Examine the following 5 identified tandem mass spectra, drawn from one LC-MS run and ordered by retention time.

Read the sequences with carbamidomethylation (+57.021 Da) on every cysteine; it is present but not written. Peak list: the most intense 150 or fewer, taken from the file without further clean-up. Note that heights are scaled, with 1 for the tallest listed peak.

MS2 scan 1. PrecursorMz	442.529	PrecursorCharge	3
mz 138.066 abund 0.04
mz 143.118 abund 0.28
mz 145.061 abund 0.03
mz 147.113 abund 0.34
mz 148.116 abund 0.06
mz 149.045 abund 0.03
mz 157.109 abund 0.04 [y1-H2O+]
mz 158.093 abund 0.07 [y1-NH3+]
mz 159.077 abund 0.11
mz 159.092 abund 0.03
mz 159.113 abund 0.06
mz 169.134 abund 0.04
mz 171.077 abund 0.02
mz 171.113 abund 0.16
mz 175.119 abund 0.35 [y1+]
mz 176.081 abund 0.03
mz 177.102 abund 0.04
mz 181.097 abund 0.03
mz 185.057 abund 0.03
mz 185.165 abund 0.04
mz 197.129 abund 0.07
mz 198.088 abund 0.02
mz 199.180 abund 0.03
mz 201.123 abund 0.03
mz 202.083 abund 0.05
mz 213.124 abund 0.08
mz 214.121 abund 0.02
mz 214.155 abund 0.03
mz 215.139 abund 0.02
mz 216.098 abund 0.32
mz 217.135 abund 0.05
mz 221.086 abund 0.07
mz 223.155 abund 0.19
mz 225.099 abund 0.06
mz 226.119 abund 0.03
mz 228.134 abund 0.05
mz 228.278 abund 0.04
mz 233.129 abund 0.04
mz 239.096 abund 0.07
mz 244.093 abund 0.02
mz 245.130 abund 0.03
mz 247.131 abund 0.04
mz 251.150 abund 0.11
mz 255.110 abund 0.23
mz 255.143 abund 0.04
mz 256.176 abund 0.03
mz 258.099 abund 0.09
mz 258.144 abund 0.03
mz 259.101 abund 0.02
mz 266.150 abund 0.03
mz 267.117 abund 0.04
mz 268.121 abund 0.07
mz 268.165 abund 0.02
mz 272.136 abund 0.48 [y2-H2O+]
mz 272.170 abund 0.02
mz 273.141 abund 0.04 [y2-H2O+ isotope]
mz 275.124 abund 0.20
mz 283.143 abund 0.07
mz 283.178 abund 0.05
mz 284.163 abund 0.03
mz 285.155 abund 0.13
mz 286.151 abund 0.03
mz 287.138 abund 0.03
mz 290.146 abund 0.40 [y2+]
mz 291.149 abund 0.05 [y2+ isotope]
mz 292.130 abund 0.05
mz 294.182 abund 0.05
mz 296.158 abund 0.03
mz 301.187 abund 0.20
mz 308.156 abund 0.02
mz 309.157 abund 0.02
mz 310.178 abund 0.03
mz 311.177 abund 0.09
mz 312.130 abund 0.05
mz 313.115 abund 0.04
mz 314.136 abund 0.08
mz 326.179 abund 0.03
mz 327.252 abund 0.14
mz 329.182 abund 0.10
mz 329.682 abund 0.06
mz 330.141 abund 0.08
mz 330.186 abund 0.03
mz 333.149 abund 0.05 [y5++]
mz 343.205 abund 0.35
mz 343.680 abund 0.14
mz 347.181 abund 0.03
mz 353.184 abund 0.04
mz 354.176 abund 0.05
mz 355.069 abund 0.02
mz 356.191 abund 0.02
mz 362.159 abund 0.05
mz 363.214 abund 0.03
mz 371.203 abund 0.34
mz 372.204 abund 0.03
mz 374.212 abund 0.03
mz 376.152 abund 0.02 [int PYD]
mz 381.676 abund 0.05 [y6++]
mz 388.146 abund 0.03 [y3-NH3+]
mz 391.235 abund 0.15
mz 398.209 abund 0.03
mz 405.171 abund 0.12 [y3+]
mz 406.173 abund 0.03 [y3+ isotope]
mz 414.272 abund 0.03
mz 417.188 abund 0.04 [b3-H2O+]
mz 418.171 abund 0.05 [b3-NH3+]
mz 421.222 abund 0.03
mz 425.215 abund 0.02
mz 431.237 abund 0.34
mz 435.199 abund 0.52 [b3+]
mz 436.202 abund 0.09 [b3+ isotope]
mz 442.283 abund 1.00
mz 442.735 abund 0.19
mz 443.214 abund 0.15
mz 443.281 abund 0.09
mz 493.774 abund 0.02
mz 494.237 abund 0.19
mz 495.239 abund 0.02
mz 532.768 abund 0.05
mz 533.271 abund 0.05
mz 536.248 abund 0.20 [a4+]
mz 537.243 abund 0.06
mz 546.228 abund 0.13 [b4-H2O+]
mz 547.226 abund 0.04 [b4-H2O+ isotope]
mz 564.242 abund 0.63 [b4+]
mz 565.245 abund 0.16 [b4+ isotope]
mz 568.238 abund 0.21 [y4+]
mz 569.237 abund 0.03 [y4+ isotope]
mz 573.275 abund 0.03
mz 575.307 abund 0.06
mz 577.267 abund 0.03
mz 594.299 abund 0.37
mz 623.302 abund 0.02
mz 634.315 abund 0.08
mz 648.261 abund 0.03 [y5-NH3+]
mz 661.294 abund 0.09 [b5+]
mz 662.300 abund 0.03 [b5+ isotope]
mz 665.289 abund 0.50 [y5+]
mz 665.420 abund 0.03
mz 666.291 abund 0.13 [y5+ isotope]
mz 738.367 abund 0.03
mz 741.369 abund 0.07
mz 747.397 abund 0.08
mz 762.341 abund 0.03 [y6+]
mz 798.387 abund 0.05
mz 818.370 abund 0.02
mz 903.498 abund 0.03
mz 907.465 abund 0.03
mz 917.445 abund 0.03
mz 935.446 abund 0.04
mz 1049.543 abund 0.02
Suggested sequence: RYDEPPYDDR
ID confidence: very high, 99%
Modified residues: none; Bonds covered: 7 of 9; Precursor neutral mass: 1324.565 Da
Further peaks fit a co-eluting peptide: SGFYGAQR [z=2] - b2+ 145.061, b3+ 292.130, y4+ 431.237, y5+ 594.299, y6+ 741.369, y7+ 798.387

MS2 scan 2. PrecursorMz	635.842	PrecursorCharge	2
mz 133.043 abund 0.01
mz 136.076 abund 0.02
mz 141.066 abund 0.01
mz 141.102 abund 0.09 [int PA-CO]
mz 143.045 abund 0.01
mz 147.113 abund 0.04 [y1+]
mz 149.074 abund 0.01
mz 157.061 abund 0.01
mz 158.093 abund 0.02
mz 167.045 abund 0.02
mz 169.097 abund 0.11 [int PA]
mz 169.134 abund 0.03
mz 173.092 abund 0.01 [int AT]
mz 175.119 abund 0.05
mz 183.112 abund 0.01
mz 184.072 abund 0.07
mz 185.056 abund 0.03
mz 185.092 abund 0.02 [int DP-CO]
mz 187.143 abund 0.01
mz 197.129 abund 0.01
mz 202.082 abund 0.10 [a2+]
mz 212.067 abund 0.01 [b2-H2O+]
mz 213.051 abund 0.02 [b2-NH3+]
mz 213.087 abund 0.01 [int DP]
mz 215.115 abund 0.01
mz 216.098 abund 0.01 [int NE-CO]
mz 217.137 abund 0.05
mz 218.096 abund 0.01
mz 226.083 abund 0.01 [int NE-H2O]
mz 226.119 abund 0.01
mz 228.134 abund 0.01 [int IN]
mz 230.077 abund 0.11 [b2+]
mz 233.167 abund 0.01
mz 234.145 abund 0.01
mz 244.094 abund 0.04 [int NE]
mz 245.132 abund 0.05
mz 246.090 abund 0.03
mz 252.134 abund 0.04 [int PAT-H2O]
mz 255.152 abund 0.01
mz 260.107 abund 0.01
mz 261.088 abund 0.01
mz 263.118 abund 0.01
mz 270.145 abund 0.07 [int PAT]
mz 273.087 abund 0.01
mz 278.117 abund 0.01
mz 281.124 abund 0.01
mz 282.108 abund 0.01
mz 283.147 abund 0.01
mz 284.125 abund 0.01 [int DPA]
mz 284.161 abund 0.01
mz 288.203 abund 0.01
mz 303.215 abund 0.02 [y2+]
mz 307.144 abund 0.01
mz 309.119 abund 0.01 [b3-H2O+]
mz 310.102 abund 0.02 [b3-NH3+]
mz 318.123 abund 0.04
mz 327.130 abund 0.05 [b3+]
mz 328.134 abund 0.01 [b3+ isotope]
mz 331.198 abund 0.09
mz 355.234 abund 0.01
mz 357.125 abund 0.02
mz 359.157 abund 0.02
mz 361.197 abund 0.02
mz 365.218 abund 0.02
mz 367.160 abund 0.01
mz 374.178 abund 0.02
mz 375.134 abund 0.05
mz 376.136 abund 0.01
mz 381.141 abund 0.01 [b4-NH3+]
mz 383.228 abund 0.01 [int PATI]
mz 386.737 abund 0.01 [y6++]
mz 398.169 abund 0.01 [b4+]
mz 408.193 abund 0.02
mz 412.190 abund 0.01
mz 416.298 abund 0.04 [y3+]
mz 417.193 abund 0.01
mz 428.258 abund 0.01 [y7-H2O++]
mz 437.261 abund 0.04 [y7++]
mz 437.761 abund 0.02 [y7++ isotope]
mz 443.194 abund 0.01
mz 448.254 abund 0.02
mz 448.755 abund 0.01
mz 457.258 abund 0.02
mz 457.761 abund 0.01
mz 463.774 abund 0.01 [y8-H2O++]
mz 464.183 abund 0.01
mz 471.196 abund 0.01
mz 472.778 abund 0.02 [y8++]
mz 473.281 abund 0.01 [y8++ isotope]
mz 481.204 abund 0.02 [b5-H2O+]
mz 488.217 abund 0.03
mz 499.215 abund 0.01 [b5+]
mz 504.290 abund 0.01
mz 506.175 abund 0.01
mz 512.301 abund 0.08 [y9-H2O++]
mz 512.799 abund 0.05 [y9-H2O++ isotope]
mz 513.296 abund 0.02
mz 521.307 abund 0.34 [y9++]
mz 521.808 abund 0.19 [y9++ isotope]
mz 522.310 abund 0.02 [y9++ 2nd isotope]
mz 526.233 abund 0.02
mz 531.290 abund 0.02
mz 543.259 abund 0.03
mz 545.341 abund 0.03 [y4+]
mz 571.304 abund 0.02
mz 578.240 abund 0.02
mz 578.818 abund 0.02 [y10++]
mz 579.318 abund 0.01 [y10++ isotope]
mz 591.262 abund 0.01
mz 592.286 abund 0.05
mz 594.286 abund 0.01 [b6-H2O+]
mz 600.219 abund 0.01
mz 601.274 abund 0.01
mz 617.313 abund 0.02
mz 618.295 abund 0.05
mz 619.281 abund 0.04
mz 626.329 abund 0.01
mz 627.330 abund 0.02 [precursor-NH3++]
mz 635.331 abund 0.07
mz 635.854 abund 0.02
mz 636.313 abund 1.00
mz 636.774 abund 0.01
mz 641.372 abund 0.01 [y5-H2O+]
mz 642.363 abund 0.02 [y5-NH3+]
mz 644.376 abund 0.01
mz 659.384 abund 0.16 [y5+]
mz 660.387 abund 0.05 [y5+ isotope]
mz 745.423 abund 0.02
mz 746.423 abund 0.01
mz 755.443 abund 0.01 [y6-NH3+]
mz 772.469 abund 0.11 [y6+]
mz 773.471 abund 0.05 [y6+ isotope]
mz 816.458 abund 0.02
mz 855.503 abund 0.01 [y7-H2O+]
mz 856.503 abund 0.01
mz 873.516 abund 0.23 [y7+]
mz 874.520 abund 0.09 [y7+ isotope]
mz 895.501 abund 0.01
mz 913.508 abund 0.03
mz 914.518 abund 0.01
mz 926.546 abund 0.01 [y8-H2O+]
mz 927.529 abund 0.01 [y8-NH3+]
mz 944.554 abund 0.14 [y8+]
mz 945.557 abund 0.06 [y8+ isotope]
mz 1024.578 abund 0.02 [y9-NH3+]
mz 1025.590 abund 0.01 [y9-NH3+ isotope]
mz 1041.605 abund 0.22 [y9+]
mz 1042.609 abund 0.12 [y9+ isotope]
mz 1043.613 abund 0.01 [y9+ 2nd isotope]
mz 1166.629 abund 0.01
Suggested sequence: NDPATINELRK
ID confidence: very high, 99%
Modified residues: none; Bonds covered: 10 of 10; Precursor neutral mass: 1269.669 Da

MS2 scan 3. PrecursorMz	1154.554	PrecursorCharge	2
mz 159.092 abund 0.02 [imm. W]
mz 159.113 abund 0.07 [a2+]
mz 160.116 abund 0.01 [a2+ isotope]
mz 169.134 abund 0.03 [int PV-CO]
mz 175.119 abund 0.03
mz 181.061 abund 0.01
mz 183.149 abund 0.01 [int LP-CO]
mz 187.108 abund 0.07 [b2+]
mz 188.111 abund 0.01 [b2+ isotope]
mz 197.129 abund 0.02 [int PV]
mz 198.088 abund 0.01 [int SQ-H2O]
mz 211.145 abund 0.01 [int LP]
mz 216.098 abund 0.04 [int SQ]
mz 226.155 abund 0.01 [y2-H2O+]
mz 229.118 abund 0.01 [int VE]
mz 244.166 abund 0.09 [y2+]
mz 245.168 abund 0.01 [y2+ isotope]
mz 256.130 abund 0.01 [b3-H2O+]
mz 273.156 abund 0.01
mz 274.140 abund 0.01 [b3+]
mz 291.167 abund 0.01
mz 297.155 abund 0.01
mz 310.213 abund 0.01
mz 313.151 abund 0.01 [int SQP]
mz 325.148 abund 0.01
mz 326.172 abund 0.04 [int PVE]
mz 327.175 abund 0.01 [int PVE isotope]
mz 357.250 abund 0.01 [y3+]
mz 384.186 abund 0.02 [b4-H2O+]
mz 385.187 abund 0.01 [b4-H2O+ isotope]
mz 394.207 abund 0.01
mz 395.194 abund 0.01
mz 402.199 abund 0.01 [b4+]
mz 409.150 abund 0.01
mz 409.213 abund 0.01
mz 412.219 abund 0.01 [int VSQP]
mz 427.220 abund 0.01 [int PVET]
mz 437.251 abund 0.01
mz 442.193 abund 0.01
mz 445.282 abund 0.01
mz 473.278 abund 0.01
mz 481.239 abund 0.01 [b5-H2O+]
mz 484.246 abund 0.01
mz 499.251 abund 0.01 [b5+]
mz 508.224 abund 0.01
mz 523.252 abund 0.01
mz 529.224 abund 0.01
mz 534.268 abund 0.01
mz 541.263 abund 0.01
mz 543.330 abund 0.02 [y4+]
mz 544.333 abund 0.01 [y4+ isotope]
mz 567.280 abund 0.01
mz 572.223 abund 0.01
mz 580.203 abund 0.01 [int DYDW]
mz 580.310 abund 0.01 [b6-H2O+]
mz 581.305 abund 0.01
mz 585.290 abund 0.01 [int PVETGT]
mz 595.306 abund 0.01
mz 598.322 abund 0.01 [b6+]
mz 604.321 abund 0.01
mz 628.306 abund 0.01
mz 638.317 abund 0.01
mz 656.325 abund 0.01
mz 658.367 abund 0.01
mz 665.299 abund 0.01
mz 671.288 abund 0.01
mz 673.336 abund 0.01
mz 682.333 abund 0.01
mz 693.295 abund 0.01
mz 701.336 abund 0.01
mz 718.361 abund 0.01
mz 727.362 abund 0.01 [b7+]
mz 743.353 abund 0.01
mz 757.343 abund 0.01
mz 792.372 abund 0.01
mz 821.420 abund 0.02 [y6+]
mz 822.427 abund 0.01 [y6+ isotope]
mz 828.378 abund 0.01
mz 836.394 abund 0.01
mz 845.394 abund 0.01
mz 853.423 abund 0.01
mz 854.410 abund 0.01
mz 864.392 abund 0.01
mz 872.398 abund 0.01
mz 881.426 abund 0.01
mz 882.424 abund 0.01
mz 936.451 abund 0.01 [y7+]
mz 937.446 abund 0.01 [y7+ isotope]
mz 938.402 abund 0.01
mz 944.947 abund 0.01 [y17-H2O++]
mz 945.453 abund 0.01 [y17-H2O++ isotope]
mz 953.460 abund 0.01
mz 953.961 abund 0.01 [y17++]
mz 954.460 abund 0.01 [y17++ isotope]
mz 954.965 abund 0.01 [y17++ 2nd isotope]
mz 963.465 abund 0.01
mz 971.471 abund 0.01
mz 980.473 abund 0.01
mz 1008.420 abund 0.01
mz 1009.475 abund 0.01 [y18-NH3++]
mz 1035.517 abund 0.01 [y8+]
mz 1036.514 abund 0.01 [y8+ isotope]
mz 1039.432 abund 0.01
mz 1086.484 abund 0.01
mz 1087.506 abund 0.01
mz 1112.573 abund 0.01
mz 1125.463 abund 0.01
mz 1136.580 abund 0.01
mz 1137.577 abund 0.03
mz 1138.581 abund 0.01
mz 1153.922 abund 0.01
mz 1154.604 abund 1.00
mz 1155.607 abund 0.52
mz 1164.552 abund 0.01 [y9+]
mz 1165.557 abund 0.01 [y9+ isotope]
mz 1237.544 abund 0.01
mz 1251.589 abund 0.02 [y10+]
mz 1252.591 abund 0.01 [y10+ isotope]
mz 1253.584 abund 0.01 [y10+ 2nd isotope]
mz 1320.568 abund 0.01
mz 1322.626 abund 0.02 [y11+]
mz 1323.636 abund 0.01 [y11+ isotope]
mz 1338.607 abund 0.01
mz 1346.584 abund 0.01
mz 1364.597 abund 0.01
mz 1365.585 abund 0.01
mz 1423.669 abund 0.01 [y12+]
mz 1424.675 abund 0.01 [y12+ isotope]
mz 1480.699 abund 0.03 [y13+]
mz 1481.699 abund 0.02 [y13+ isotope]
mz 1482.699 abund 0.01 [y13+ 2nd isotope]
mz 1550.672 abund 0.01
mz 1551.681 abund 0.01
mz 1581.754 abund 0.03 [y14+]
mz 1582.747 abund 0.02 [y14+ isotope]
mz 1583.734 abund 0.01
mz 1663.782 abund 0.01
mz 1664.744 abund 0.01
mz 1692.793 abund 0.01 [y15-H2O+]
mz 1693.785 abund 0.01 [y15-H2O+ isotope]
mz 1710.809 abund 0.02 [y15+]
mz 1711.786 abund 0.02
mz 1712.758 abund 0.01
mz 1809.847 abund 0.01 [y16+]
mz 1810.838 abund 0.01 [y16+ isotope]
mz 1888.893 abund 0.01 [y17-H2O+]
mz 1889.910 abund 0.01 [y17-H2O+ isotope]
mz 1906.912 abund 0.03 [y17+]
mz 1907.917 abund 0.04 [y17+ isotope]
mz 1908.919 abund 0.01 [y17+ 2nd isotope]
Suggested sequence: SVSQPVETGTASEVDYDWLPK
ID confidence: very high, 99%
Modified residues: none; Bonds covered: 17 of 20; Precursor neutral mass: 2307.093 Da

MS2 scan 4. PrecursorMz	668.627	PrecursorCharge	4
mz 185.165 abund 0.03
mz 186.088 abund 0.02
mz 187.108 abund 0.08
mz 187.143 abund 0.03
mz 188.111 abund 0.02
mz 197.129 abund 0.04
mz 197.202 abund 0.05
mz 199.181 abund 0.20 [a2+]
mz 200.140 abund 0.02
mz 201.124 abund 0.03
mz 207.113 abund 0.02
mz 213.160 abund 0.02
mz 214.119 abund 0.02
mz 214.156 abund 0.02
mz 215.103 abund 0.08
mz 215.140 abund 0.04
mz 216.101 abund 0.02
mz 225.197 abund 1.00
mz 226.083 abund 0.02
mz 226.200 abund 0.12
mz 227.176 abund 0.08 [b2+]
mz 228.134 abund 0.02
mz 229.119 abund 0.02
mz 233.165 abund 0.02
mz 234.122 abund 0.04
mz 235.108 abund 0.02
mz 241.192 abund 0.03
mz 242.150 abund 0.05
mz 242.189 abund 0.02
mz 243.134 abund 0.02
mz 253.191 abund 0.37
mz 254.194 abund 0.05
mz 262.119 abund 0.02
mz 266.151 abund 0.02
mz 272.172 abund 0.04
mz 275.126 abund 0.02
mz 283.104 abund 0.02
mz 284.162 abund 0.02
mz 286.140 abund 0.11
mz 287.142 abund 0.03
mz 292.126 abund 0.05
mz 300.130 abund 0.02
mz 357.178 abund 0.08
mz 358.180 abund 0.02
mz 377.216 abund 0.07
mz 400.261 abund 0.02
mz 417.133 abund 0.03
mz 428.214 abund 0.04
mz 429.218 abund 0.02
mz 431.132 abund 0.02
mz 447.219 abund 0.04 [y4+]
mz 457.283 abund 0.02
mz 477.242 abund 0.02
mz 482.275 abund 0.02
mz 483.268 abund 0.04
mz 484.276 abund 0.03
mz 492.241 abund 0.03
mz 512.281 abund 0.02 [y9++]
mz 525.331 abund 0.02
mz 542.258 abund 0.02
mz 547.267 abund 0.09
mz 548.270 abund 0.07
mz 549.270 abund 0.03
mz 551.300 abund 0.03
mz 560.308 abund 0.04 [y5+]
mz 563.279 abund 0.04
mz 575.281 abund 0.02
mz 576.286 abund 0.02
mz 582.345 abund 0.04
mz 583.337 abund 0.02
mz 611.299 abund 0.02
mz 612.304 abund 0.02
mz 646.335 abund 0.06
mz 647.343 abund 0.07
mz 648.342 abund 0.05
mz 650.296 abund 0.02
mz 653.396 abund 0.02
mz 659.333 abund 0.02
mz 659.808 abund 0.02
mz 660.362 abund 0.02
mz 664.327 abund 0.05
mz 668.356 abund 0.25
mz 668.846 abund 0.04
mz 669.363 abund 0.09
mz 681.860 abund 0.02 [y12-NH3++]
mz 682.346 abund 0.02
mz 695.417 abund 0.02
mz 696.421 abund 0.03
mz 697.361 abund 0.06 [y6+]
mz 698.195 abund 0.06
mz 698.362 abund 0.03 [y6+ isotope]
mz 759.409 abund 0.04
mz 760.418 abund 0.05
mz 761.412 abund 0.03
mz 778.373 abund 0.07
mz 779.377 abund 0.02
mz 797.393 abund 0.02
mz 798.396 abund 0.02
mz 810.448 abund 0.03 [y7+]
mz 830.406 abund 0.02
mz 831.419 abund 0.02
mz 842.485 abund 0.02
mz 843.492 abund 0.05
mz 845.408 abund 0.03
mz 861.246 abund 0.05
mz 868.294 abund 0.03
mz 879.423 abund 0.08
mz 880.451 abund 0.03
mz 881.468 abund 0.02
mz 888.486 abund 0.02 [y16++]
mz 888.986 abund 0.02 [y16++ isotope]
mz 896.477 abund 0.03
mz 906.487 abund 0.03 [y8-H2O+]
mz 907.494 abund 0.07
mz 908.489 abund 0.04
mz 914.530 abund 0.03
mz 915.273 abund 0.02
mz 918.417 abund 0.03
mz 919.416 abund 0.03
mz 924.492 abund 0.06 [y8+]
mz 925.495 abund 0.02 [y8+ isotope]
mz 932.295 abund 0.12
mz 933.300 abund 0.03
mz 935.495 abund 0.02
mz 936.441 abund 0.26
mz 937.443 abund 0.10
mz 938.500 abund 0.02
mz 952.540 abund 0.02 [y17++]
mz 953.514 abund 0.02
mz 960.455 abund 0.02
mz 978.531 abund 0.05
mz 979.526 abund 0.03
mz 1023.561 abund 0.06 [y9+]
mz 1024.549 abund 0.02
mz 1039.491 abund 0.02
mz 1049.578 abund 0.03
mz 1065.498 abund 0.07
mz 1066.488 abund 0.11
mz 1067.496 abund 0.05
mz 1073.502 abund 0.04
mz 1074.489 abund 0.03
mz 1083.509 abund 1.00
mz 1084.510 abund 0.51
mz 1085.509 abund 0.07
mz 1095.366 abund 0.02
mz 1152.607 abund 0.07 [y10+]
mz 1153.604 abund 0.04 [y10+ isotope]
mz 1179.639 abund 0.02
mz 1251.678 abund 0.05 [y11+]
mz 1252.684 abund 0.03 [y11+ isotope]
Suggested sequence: ILENGQIKPSVLQVEVNLHLGQDK
ID confidence: high, 90%
Modified residues: none; Bonds covered: 11 of 23; Precursor neutral mass: 2670.479 Da

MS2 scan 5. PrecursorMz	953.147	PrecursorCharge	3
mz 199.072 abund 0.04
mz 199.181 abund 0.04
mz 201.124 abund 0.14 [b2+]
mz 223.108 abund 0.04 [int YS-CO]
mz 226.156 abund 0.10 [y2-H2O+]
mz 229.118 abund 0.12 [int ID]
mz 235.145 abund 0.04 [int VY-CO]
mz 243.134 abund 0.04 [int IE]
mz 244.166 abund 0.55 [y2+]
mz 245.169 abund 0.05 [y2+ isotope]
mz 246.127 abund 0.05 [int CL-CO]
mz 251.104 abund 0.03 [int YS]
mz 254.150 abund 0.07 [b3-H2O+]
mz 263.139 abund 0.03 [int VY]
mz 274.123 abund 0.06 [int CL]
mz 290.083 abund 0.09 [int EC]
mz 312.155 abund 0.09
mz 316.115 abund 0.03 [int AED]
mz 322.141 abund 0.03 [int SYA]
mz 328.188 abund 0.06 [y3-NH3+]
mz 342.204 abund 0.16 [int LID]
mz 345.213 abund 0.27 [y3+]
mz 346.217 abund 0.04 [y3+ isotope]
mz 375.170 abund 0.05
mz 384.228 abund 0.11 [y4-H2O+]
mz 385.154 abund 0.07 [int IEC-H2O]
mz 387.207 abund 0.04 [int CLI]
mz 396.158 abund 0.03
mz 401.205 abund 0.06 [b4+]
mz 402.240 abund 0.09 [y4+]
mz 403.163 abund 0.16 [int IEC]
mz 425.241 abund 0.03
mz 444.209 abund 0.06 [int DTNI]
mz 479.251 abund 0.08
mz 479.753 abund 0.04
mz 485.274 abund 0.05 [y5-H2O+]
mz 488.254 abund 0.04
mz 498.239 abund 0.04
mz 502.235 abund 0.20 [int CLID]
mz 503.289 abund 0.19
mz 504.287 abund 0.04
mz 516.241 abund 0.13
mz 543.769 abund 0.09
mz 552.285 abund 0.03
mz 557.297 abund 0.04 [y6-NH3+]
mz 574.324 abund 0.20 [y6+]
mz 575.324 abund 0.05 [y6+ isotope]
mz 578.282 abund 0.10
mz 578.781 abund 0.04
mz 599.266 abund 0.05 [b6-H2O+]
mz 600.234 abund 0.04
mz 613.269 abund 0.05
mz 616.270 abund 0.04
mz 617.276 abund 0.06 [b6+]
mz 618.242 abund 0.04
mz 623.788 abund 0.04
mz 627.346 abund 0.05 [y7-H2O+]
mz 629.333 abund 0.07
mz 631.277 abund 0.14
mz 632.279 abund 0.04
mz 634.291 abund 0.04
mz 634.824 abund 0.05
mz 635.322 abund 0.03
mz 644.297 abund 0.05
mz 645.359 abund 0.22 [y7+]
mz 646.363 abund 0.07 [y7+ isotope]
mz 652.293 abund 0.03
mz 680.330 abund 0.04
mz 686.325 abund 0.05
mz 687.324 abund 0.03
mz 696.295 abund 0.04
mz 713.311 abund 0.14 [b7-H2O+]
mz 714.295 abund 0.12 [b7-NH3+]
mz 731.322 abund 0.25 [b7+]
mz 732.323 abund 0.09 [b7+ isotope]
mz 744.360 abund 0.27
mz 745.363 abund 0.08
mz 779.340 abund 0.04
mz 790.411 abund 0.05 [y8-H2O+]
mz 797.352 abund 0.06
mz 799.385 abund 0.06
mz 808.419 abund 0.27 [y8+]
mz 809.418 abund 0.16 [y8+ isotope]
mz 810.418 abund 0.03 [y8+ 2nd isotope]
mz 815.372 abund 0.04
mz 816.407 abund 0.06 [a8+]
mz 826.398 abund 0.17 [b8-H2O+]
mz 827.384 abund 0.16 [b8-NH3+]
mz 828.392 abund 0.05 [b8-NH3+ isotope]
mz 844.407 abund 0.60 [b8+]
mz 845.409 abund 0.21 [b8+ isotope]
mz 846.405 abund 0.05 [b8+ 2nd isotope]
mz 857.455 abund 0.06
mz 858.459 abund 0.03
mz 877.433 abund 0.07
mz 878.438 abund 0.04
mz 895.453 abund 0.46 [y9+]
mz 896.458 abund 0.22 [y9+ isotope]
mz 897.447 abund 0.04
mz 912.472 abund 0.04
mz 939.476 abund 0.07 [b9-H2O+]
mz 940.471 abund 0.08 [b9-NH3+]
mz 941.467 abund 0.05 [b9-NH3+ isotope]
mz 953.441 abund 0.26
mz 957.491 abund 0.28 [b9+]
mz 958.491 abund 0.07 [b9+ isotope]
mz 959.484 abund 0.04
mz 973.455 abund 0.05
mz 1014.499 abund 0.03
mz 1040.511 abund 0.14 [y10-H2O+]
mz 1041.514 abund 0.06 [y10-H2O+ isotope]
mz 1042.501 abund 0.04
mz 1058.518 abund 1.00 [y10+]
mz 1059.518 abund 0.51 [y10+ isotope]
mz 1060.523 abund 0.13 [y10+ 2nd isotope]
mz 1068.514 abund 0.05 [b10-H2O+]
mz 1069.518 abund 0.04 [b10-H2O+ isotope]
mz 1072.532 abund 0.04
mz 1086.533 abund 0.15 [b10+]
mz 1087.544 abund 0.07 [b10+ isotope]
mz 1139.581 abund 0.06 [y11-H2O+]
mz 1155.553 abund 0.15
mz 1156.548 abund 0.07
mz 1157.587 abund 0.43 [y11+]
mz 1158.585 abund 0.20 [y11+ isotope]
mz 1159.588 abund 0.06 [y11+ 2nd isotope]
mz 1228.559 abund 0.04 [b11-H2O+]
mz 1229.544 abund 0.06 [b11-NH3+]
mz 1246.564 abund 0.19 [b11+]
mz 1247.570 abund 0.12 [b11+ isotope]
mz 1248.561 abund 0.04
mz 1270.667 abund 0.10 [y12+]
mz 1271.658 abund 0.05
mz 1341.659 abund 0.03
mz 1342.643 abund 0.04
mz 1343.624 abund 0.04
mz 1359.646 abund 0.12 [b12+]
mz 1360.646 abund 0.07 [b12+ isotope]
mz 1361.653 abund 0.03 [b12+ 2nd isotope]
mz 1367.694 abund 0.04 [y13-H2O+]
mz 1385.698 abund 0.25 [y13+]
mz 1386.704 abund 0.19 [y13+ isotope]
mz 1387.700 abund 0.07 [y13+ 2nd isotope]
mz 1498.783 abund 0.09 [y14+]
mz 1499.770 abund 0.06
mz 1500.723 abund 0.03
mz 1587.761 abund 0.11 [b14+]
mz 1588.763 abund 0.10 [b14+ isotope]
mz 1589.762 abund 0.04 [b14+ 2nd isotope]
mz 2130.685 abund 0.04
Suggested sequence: ISAEDTNIIECLIDLVYSYAATGTPK
ID confidence: very high, 99%
Modified residues: only the fixed ones; Bonds covered: 20 of 25; Precursor neutral mass: 2856.419 Da

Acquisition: The sample was prepared from Bombyx mori. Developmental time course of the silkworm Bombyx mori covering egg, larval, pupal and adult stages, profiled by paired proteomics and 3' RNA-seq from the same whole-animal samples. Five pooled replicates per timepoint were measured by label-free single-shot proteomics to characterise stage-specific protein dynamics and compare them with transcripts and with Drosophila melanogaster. Conditions of this sample: material: whole animal; time: egg, freshly laid (white); stage: egg. The proteins were cleaved with trypsin. Instrument used: Orbitrap Exploris 480. Fragmentation used: HCD.